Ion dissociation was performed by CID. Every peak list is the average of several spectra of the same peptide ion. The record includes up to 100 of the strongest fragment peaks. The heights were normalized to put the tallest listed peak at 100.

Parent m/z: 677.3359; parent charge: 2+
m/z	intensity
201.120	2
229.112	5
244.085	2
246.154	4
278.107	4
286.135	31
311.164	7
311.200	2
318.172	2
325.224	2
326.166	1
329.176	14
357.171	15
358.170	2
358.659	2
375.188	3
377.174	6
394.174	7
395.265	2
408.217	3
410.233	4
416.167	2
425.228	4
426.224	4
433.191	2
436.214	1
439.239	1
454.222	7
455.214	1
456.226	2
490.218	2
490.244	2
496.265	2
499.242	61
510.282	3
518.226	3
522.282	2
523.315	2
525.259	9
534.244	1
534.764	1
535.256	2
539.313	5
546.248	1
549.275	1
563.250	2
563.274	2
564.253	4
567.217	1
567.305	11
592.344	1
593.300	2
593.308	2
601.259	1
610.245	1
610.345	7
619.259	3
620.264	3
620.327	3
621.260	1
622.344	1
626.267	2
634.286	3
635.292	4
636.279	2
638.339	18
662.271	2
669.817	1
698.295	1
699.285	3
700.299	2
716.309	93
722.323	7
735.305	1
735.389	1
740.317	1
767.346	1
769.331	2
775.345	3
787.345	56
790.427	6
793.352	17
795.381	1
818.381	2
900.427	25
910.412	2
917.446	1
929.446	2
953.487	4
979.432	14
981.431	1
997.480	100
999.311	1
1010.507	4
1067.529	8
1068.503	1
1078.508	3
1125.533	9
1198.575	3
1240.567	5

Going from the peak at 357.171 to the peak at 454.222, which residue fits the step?
With a residue mass of 97.053, proline (P) matches the gap of 97.051.

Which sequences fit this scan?
LDGAPLAPEDEAR
Confidence: 0.99

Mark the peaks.
246.154: y2 | 375.188: y3 | 490.218: y4 | 619.259: y5 | 716.309: y6 | 358.659: y6²⁺ | 787.345: y7 | 394.174: y7²⁺ | 900.427: y8 | 997.480: y9 | 499.242: y9²⁺ | 1068.503: y10 | 534.764: y10²⁺ | 1125.533: y11 | 563.274: y11²⁺ | 1240.567: y12 | 229.112: b2 | 286.135: b3 | 357.171: b4 | 454.222: b5 | 567.305: b6 | 638.339: b7 | 735.389: b8 | 358.170: y3-NH3 | 698.295: y6-H2O | 699.285: y6-NH3 | 769.331: y7-H2O | 490.244: y9-H2O²⁺ | 436.214: b5-H2O | 620.327: b7-H2O | 201.120: a2 | 329.176: a4 | 426.224: a5 | 539.313: a6 | 610.345: a7 | 244.085: int(DGA) | 700.299: y6-NH3 13C

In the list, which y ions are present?
y2, y3, y4, y5, y6, y7, y8, y9, y10, y11 and y12.